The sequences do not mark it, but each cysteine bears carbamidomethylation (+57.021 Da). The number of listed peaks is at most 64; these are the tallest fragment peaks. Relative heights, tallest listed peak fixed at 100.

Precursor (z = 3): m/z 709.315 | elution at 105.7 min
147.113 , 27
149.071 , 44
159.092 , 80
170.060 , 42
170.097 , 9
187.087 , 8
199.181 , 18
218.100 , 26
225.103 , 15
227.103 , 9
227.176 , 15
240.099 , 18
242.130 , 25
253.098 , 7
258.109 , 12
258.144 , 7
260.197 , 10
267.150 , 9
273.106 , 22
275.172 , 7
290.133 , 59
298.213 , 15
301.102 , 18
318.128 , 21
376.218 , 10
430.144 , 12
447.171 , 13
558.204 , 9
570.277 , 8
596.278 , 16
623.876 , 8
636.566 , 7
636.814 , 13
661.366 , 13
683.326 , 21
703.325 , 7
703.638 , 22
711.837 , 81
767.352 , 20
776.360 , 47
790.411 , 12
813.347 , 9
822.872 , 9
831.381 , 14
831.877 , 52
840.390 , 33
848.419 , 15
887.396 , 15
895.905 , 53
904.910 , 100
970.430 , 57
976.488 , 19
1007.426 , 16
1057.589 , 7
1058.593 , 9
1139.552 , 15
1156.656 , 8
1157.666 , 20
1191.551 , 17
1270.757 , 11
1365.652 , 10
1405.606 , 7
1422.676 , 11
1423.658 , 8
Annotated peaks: y1 = 147.11, y2 = 275.17, y3 = 376.22, y5 = 661.37, y6 = 790.41, y7 = 976.49, y8 = 1139.55, y8++ = 570.28, y10 = 1365.65, y10++ = 683.33, y11 = 1422.68, y11++ = 711.84, y12++ = 776.36, y13++ = 840.39, y14++ = 904.91, y15++ = 970.43, b2 = 318.13, b3 = 447.17, y2-NH3 = 258.14, y11-NH3++ = 703.33, y12-H2O++ = 767.35, y13-H2O++ = 831.38, y13-NH3++ = 831.88, y14-H2O++ = 895.91, b4-NH3 = 558.20, a2 = 290.13, p-NH3+++ = 703.64, int. PE = 227.10, int. EQ-H2O = 240.10, int. EQ = 258.11, W immonium = 159.09
Sequence: WMEQEGPEYWERETQK
Match confidence: almost certain
Formula: C94H132N24O31S | Share of listed intensity explained: 64% | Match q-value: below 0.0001 | Precursor neutral mass: 2124.923 Da

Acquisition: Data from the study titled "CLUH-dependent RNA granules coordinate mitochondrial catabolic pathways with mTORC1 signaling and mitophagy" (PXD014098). This one is from Mus musculus. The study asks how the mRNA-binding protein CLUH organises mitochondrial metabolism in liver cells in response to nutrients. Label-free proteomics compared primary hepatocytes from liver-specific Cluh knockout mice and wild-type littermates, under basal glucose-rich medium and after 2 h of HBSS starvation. Digested with trypsin. Instrument: Q Exactive, HCD.